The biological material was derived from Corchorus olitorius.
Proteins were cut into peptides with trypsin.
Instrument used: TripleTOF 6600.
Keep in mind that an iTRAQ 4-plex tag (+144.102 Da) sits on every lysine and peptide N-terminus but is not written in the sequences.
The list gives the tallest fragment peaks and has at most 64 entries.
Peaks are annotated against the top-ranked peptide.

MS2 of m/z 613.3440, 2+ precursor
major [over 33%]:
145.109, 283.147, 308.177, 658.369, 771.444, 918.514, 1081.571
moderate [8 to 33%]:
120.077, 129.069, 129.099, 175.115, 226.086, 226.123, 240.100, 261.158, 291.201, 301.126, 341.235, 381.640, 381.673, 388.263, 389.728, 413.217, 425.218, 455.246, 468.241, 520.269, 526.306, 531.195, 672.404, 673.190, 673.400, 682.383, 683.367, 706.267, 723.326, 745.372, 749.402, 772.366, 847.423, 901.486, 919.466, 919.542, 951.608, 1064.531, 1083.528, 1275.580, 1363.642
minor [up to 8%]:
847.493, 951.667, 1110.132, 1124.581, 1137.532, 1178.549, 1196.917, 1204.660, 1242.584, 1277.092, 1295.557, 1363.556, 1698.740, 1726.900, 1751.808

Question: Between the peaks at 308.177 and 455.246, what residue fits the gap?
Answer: A residue mass of 147.068, that of phenylalanine (F), matches the observed gap of 147.069.

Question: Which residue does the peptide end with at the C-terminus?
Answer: Arginine, symbol R.

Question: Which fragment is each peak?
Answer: 175.115 y1+, 658.369 y5+, 771.444 y6+, 918.514 y7+, 308.177 b1+, 455.246 b2+, 682.383 b4+, 901.486 y7-NH3+, 145.109 whole tag

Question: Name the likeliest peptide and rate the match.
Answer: YFLNLQQR
Estimated confidence: 99%

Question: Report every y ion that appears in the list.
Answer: y1, y5, y6 and y7.